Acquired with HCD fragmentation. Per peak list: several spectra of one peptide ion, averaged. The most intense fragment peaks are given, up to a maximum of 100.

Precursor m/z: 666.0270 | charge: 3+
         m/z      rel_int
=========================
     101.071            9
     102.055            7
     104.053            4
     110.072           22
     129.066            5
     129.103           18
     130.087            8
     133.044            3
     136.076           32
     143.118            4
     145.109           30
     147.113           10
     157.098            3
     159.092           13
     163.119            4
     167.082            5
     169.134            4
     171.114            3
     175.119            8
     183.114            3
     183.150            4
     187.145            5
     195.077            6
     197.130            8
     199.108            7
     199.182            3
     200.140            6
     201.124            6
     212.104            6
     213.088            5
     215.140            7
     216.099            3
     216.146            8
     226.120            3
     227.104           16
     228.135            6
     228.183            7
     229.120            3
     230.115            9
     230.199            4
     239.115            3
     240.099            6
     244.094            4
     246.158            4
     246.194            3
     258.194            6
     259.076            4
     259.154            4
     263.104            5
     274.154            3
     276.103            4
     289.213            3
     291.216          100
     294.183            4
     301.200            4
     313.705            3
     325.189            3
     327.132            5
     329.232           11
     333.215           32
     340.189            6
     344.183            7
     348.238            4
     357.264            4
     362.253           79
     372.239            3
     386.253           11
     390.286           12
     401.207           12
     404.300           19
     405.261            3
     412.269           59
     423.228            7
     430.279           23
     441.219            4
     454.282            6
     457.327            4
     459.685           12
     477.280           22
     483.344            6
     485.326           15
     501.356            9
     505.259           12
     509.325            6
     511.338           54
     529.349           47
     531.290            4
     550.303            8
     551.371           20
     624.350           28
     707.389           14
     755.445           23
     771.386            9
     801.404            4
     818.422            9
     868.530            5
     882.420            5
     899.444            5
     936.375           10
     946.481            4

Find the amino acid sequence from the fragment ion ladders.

The precursor ion at m/z 666.0270 carries charge 3+, so its neutral mass is 1995.059 Da.

Series: y; read from: C-terminus; start: water plus a proton (19.018):
y1 291.216: +272.198 = K(+144.10)
y2 362.253: +71.037 = A
y3 477.280: +115.027 = D
y4 624.350: +147.070 = F
y5 771.386: +147.036 = M(+15.99)
y6 899.444: +128.058 = Q
Last y ion to MH+: 1096.62 = a gap, not read here

Take a proton (1.007) as the start and read the b series from the N-terminus:
b1 216.146: +215.139 = A with the terminal +144.10
b2 329.232: +113.086 = L/I
b3 430.279: +101.047 = T
b4 529.349: +99.070 = V
b6 755.445: +226.096 = maybe E + P; order not shown
b7 868.530: +113.085 = L/I

Between the cleavages of b 868.530 and y 899.444, by the precursor mass: 229.10 = maybe Q + T; order not shown

Result: [iTRAQ4plex]-ALTV<226.096>L<229.10>QM[Oxidation]FDAK[iTRAQ4plex], incomplete where a mass is shown. Any L could be I.

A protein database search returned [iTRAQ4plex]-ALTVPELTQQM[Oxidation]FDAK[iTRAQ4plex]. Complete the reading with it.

- PE: calculated 226.095, observed 226.096
- TQ: calculated 229.106, observed 229.10
Peptide mass: 1995.059 Da (calculated).

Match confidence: 99%
Explained peaks:
Q immonium 101.071
E immonium 102.055
M immonium 104.053
intact tag 145.109
internal-VP-CO 169.134
internal-TV-H2O 183.114
internal-LT-CO 187.145
internal-VP 197.130
internal-PE-CO 199.108
internal-TV 201.124
internal-TQ-H2O 212.104
internal-LT 215.140
b1 216.146
internal-PE 227.104
internal-TQ 230.115
internal-FD 263.104
internal-QM[Oxidation] 276.103
y1 291.216
b2 329.232
internal-PEL 340.189
internal-ELT 344.183
y2 362.253
b3-H2O 412.269
b3 430.279
y6-H2O++ 441.219
y3 477.280
a4 501.356
b4-H2O 511.338
b4 529.349
y4 624.350
y5-CH4SO 707.389
b6 755.445
y5 771.386
b7 868.530
y6-NH3 882.420
y6 899.444